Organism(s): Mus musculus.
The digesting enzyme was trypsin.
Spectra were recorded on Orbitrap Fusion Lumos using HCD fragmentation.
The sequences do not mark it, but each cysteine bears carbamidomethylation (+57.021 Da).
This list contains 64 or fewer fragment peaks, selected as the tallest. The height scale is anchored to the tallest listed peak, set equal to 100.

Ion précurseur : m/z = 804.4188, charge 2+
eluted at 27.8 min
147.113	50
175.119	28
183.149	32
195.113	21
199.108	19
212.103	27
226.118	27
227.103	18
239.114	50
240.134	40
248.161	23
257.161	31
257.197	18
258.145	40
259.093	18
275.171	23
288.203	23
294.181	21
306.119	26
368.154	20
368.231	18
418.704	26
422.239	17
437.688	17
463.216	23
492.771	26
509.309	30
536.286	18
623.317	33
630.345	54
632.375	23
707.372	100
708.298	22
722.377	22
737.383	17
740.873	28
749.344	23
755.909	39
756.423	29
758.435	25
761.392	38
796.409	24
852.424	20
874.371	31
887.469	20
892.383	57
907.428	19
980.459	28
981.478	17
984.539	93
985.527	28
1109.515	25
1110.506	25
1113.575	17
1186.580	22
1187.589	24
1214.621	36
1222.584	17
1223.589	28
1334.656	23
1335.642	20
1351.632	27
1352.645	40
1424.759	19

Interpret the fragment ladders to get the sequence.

At charge 2+, a precursor m/z of 804.4188 gives a neutral mass of 1606.823 Da.

y series, read from the C-terminus, beginning at water plus a proton (19.018):
y1 147.113: +128.095 = K
y2 275.171: +128.058 = Q
y3 422.239: +147.068 = F
y4 536.286: +114.047 = N
y5 623.317: +87.031 = S
y6 722.377: +99.060 = V
y8 980.459: +258.082 = possibly E + E
y9 1109.515: +129.056 = E
y10 1222.584: +113.069 = L/I
y11 1351.632: +129.048 = E
Last y -> MH+ (whole peptide): 256.20 = possibly K + K

b series, read from the N-terminus, starting from a proton (1.007):
b2 257.197: +256.190 = possibly K + K
b? 985.527: +728.330 = an unread stretch

These singly charged ions give only part of the sequence: {256.190}ELE{258.082}VSNFQK. Each L may be isoleucine.

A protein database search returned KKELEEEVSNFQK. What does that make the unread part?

- KK: calculated 256.190, observed 256.190
- EE: calculated 258.085, observed 258.082
The peptide's calculated mass is 1606.820 Da.

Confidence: 99%
Ions assigned:
147.113 → y1+
1352.645 → y11+ M+1
258.145 → y2-NH3+
623.317 → y5+
257.161 → y2-H2O+
985.527 → b8+
980.459 → y8+
1351.632 → y11+
1109.515 → y9+
1187.589 → b10+ M+1
275.171 → y2+
722.377 → y6+
1186.580 → b10+
257.197 → b2+
368.231 → b3-H2O+
536.286 → y4+
422.239 → y3+
1222.584 → y10+